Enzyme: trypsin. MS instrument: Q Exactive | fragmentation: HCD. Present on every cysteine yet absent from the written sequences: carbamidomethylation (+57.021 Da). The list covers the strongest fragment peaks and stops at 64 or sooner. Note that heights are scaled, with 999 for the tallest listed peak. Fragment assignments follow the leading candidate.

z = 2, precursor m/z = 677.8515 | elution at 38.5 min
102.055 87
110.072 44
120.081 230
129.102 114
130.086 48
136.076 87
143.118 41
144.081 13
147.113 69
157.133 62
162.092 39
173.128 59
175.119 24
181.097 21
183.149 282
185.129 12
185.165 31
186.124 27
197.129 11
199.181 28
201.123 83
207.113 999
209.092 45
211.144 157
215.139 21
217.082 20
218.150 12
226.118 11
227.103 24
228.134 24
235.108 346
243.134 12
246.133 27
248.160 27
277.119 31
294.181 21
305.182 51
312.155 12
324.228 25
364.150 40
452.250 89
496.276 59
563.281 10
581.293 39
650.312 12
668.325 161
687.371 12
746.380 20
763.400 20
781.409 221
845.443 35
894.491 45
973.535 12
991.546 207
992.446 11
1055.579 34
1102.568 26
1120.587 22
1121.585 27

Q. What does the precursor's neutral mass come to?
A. 1353.688 Da, found by subtracting 1.00728 from the m/z and multiplying the difference by 2.

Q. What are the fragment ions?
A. 102.055 -> Imm-E | 120.081 -> Imm-F | 129.102 -> y1-H2O | 130.086 -> y1-NH3 | 147.113 -> y1 | 173.128 -> internal-LS-CO | 183.149 -> internal-PI-CO | 201.123 -> internal-LS | 207.113 -> a2 | 209.092 -> internal-EP-H2O | 211.144 -> internal-PI | 217.082 -> internal-SE | 227.103 -> internal-EP | 235.108 -> b2 | 248.160 -> y2 | 277.119 -> internal-FE | 305.182 -> y3 | 324.228 -> internal-PIL | 364.150 -> b3 | 452.250 -> y4 | 496.276 -> y9++ | 563.281 -> y5-H2O | 581.293 -> y5 | 650.312 -> y6-H2O | 668.325 -> y6 | 687.371 -> b6 | 763.400 -> y7-H2O | 781.409 -> y7 | 894.491 -> y8 | 973.535 -> y9-H2O | 991.546 -> y9 | 1102.568 -> y10-H2O | 1120.587 -> y10 | 1121.585 -> y10 iso1

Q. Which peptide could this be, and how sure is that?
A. SFEPILSEFGTK
Conf.: 99%
Runners-up: none

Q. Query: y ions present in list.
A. y1, y2, y3, y4, y5, y6, y7, y8, y9 and y10.

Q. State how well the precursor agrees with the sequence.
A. Theoretical m/z 677.8481; mass error +5.0 ppm.

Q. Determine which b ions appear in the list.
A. b2, b3 and b6.